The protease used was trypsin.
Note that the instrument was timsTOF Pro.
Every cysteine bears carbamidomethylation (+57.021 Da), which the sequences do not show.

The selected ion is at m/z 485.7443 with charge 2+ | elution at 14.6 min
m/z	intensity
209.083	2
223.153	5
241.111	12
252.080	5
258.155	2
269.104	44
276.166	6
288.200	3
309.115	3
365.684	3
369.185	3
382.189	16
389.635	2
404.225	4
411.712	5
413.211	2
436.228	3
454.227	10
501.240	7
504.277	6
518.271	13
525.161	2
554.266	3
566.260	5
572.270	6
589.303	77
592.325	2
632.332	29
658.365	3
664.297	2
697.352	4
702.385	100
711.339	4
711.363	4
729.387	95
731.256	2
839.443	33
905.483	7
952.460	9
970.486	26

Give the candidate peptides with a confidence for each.
MHIANGTAR (prob. 99%)

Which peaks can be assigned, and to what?
404.225	y4
518.271	y5
589.303	y6
702.385	y7
839.443	y8
269.104	b2
382.189	b3
501.240	y5-NH3
572.270	y6-NH3
411.712	y8-NH3++
241.111	a2
970.486	precursor
436.228	internal HIAN